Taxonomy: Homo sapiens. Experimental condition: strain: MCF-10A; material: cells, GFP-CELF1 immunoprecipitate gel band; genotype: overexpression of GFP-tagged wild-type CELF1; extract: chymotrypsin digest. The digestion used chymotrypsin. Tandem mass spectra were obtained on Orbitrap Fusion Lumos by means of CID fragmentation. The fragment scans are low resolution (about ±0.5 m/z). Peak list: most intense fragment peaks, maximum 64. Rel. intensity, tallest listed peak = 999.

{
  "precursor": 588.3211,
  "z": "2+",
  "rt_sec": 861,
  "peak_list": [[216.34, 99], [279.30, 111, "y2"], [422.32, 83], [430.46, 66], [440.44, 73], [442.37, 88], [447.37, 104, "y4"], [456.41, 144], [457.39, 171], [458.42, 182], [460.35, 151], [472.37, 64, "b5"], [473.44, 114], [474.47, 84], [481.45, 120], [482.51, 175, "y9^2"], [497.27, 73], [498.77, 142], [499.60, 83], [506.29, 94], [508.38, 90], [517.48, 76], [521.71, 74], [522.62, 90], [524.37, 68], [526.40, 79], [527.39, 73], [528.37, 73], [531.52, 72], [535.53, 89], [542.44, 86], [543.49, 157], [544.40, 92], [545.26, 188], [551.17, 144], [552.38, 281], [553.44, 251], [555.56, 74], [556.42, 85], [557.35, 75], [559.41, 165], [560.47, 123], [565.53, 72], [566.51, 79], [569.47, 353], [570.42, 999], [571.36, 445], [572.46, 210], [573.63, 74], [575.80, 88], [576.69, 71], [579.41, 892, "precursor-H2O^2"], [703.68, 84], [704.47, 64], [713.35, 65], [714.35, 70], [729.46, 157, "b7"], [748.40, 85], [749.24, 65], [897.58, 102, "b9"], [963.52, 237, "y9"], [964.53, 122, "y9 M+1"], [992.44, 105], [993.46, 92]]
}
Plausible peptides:
* IVTGTTRPAPY (favoured, 75%)
* another sequence or form (outside chance, 25%)